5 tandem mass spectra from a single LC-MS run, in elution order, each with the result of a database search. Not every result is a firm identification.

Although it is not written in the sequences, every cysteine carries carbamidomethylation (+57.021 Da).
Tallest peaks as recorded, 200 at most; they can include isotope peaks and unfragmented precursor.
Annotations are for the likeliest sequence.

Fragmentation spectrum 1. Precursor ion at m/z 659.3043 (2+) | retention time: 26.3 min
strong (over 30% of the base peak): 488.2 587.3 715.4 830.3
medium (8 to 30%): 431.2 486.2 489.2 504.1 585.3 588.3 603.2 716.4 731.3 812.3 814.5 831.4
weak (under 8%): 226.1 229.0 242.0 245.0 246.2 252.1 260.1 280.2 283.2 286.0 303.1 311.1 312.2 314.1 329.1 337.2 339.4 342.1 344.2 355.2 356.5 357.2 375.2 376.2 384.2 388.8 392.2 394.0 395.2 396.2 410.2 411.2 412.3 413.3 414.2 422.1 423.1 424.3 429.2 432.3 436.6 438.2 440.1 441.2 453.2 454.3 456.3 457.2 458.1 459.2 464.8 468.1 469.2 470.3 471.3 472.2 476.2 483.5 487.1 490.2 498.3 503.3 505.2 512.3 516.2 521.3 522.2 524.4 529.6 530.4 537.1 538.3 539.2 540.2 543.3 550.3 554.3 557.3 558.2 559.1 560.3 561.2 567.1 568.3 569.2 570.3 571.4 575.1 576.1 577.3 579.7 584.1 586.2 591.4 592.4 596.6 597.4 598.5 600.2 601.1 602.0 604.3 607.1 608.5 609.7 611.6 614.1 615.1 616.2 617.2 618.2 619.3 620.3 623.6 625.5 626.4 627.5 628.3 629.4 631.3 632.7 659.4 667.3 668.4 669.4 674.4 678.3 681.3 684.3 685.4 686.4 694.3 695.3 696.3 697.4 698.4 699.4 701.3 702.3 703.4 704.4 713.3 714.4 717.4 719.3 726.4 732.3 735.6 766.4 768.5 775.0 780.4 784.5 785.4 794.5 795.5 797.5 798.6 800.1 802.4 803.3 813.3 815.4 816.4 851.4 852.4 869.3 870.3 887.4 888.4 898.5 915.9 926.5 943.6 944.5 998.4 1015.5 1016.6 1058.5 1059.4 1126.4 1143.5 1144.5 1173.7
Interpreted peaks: 303.1: y2, 431.2: y3, 488.2: y4, 587.3: y5, 715.4: y6, 814.5: y7, 943.6: y8, 375.2: b4, 504.1: b5, 603.2: b6, 731.3: b7, 830.3: b8, 887.4: b9, 1015.5: b10, 1143.5: b11, 413.3: y3-H2O, 471.3: y4-NH3, 570.3: y5-NH3, 698.4: y6-NH3, 486.2: b5-H2O, 585.3: b6-H2O, 713.3: b7-H2O, 812.3: b8-H2O, 869.3: b9-H2O, 476.2: a5, 802.4: a8, 376.2: b4 isotope, 432.3: y3 isotope, 472.2: y4-NH3 isotope, 487.1: b5-H2O isotope, 489.2: y4 isotope, 505.2: b5 isotope, 571.4: y5-NH3 isotope, 586.2: b6-H2O isotope, 588.3: y5 isotope, 604.3: b6 isotope, 699.4: y6-NH3 isotope, 716.4: y6 isotope, 732.3: b7 isotope, 815.4: y7 isotope, 831.4: b8 isotope, 888.4: b9 isotope, 944.5: y8 isotope, 1016.6: b10 isotope, 1144.5: b11 isotope
Likeliest peptide: S[+27.9949]GSDEVQVGQQR - 0.35; else [+27.9949]-SGSDEVQVGQQR - 0.30; else SGS[+27.9949]DEVQVGQQR - 0.25
Localization is not certain.

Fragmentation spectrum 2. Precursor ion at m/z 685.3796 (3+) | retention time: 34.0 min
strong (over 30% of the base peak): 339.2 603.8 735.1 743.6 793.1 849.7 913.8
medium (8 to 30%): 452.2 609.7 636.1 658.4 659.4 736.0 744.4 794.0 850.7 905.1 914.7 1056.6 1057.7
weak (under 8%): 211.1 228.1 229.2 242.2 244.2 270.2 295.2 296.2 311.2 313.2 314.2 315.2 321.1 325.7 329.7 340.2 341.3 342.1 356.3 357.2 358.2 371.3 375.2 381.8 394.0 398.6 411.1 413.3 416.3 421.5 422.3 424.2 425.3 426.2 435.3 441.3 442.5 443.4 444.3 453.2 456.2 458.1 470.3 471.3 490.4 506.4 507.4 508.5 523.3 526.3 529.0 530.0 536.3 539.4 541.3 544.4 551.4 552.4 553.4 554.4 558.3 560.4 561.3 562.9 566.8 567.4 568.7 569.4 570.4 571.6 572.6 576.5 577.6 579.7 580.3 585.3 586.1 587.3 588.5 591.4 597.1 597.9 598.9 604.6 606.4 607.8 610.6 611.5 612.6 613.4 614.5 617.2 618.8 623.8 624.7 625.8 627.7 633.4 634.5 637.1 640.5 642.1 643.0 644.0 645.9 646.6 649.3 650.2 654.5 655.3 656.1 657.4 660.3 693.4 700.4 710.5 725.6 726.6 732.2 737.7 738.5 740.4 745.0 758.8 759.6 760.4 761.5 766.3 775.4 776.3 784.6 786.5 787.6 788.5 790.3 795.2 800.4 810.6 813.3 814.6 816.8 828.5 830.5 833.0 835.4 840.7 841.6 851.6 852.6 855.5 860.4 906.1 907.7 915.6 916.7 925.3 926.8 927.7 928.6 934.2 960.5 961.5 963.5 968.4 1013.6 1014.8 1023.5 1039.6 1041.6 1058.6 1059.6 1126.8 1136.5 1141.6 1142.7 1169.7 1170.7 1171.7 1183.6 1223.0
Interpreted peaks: 375.2: y3, 658.4: y6, 786.5: y7, 507.4: y9^2, 636.1: y12^2, 743.6: y14^2, 793.1: y15^2, 849.7: y16^2, 913.8: y17^2, 609.7: y17^3, 470.3: b4, 569.4: b5, 452.2: b4-H2O, 551.4: b5-H2O, 471.3: b4 isotope, 570.4: b5 isotope, 659.4: y6 isotope, 787.6: y7 isotope
Likeliest peptide: EVQLVQSGAEVKKPGESLR - 0.99
Mods: none | Precursor error: +0.1 ppm | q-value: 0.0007 | Order not shown by the fragments: E1-V2, Q6-S7, G8-E10, V11-K12, P14-E16, S17-R19

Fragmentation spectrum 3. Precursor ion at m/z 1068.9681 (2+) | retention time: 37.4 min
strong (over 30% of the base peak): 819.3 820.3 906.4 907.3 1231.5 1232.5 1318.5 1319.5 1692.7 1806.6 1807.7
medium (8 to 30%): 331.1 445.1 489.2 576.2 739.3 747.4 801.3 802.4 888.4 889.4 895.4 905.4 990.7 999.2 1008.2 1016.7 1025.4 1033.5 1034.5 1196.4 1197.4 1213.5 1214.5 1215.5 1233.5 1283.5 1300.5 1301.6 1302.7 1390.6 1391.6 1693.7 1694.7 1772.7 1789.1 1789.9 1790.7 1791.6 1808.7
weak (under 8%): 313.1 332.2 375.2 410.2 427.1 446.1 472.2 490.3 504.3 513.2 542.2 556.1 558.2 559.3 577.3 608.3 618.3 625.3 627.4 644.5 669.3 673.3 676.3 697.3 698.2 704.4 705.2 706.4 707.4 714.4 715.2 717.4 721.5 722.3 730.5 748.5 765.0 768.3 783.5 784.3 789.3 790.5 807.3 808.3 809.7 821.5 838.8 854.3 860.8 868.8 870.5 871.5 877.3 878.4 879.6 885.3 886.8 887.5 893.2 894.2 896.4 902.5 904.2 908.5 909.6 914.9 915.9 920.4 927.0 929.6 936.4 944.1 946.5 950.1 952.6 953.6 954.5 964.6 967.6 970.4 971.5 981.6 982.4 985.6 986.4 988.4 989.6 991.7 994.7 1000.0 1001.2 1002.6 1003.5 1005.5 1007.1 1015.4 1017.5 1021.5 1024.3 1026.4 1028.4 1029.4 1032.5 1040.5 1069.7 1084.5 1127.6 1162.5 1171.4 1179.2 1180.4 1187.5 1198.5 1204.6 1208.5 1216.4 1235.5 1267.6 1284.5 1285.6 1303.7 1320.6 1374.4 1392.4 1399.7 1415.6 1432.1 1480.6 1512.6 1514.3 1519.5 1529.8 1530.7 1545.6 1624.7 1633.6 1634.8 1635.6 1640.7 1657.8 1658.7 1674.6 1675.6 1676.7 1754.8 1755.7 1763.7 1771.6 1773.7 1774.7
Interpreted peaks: 331.1: y3, 445.1: y4, 608.3: y5, 722.3: y6, 819.3: y7, 906.4: y8, 1232.5: y10, 1390.6: y12, 1633.6: y14, 618.3: b5, 747.4: b6, 905.4: b8, 1231.5: b10, 1318.5: b11, 1415.6: b12, 1692.7: b14, 1806.6: b15, 1016.7: b17^2, 313.1: y3-H2O, 705.2: y6-NH3, 801.3: y7-H2O, 1213.5: b10-H2O, 1300.5: b11-H2O, 1301.6: b11-NH3, 1512.6: b13-NH3, 888.4: b8-NH3 or y8-H2O, 1214.5: b10-NH3 or y10-H2O, 446.1: y4 isotope, 748.5: b6 isotope, 820.3: y7 isotope, 907.3: y8 isotope, 1233.5: y10 isotope, 1302.7: b11-NH3 isotope, 1319.5: b11 isotope, 1391.6: y12 isotope, 1634.8: y14 isotope, 1693.7: b14 isotope, 1807.7: b15 isotope
Likeliest peptide: FNKNNEGTYYSPNYNPQS - 0.99
Mods: none | Precursor error: +1.5 ppm | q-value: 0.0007 | Order not shown by the fragments: F1-N4, G7-T8, P16-Q17

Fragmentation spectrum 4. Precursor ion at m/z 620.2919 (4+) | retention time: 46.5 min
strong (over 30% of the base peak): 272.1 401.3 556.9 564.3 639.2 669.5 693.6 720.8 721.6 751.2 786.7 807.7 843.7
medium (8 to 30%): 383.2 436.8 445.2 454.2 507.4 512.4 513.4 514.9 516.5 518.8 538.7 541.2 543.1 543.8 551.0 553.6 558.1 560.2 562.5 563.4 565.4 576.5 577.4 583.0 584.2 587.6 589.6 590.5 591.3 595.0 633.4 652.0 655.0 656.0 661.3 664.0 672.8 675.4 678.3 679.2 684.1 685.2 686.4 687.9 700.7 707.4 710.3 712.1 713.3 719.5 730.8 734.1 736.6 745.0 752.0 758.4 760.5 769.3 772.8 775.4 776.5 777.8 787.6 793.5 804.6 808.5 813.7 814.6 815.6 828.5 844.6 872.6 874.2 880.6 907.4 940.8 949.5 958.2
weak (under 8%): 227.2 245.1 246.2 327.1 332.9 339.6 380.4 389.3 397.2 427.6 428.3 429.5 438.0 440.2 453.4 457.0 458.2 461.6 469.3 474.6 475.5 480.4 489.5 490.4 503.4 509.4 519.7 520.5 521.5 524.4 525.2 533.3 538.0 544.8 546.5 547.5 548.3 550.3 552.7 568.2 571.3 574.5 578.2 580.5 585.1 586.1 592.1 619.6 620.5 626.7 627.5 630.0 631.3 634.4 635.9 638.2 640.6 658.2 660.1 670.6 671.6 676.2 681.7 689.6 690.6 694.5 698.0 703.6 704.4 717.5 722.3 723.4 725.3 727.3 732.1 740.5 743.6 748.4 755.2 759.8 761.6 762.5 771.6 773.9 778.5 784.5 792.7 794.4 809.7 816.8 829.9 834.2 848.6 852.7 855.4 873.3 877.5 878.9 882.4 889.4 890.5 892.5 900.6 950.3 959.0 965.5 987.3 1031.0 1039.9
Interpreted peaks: 272.1: y2, 401.3: y3, 564.3: y4, 793.5: y6, 907.4: y7, 684.1: y11^2, 556.9: b9^2, 664.0: b11^2, 720.8: b12^2, 786.7: b13^2, 843.7: b14^2, 958.2: b16^2, 639.2: b16^3, 693.6: b17^3, 565.4: y4 isotope, 794.4: y6 isotope
Likeliest peptide: DQTIRFDHVITNMNNN[+0.9840]YEPR - 0.40; else DQTIRFDHVITNMNN[+0.9840]NYEPR - 0.35; else DQTIRFDHVITNMN[+0.9840]NNYEPR - 0.20
Localization is not certain.

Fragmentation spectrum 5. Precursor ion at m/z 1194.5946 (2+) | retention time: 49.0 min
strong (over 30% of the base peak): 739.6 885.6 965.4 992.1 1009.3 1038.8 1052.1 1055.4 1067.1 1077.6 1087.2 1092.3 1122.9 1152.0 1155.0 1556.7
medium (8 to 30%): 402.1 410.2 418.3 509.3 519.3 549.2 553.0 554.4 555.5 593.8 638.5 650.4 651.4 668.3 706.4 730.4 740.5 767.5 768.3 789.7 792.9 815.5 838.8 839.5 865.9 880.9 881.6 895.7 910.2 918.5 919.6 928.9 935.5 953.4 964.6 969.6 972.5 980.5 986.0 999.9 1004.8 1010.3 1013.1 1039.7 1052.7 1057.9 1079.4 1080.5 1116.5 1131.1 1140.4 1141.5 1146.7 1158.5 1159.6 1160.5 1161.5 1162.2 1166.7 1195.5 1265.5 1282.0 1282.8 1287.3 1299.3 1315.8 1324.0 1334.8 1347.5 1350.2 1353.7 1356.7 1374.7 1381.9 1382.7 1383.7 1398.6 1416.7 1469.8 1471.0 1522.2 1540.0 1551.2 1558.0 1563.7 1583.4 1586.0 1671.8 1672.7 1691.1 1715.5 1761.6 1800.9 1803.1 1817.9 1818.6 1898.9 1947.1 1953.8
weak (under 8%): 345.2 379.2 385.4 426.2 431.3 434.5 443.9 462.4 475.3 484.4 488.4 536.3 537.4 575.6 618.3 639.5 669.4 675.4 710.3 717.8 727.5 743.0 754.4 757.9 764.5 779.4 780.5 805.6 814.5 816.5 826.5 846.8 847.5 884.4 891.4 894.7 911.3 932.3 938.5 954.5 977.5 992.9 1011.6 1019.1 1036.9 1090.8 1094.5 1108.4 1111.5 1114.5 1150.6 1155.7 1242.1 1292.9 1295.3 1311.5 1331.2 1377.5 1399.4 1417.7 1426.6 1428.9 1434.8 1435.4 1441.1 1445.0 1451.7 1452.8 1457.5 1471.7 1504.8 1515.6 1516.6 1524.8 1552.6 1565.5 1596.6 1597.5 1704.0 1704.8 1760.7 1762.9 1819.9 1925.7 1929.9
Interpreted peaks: 418.3: y4, 555.5: y5, 739.6: y7, 838.8: y8, 1038.8: y10, 1282.8: y12, 1471.0: y14, 881.6: y17^2, 910.2: y18^2, 1947.1: y19, 918.5: b9, 1451.7: b14, 1452.8: y14-H2O, 814.5: b8-NH3, 1434.8: b14-NH3, 977.5: a10, 740.5: y7 isotope, 919.6: b9 isotope, 1039.7: y10 isotope
Likeliest peptide: QQNAQGGFSSTQ[+0.9840]DTVVALHALSK - 0.50; else QQN[+0.9840]AQGGFSSTQDTVVALHALSK - 0.15; else QQNAQ[+0.9840]GGFSSTQDTVVALHALSK - 0.10
Localization is not certain.

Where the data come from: The sample analysed here came from Homo sapiens. Sample details: material: serum; extract: affinity purification. Protease for the digest: trypsin. The peptide ions were fragmented by CID; the mass spectrometer was LTQ Orbitrap Velos. Fragment m/z values are accurate only to about 0.5.